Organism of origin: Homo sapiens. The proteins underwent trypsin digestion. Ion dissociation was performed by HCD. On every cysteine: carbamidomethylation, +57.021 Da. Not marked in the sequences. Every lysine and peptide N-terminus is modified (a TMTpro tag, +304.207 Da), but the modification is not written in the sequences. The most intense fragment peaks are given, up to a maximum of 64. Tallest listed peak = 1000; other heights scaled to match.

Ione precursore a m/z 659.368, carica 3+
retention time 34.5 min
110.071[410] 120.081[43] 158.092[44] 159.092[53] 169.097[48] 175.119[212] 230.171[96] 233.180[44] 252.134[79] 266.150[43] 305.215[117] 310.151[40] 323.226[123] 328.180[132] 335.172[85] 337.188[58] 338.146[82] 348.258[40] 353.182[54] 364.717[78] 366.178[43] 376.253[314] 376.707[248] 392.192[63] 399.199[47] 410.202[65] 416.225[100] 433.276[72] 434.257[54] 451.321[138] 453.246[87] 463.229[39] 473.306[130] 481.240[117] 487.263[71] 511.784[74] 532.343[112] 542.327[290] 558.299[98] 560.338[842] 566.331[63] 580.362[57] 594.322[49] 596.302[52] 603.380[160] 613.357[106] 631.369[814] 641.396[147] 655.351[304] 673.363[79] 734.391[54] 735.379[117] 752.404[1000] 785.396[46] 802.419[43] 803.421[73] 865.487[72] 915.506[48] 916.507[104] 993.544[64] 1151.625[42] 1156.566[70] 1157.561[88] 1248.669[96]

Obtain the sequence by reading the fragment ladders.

With m/z 659.368 and charge 3+, the precursor has a neutral mass of 1975.082 Da.

y ladder from the C-terminus, baseline water + proton = 19.018:
y1 175.119: +156.101 = R
y 416.225: +241.106 = a stretch that the mass alone does not identify
y 487.263: +71.038 = A
y 558.299: +71.036 = A
y 655.351: +97.052 = P
y 752.404: +97.053 = P
y 865.487: +113.083 = L/I
y 993.544: +128.057 = a gap consistent with Q, or A + G
y 1151.625: +158.081 = a gap consistent with A + S, or G + T
y 1248.669: +97.044 = P
Going from the last y ion to the whole peptide (MH+): 727.42 = a stretch that the mass alone does not identify

b series, read from the N-terminus, beginning at a proton (1.007):
b1 376.253: +375.246 = A with the terminal +304.21
b2 473.306: +97.053 = P
b3 560.338: +87.032 = S
b4 631.369: +71.031 = A

Joining the ladders at b 631.369 and y 1248.669: 97.06 = P

These steps get as far as APSAPP(158.081 Da)(128.057 Da)LPPAA(241.106 Da)R, leaving the gaps open. L stands for leucine or isoleucine, which have the same mass.

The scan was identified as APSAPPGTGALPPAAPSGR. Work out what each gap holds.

- GT: calculated 158.069, observed 158.081
- GA: calculated 128.059, observed 128.057
- PSG: calculated 241.106, observed 241.106
Peptide mass: 1975.081 Da (calculated).

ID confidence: confident
Explained peaks: 175.119 = y1 | 416.225 = y4 | 487.263 = y5 | 558.299 = y6 | 655.351 = y7 | 328.180 = y7^2 | 752.404 = y8 | 376.707 = y8^2 | 865.487 = y9 | 993.544 = y11 | 1151.625 = y13 | 1248.669 = y14 | 673.363 = y15^2 | 376.253 = b1 | 473.306 = b2 | 560.338 = b3 | 631.369 = b4 | 158.092 = y1-NH3 | 399.199 = y4-NH3 | 734.391 = y8-H2O | 735.379 = y8-NH3 | 542.327 = b3-H2O | 613.357 = b4-H2O | 348.258 = a1 | 532.343 = a3 | 603.380 = a4 | 169.097 = internal AP | 252.134 = internal PPG | 266.150 = internal APP | 337.188 = internal PPAA | 353.182 = internal PSAP | 410.202 = internal PPGTG | 481.240 = internal PPGTGA | 305.215 = intact tag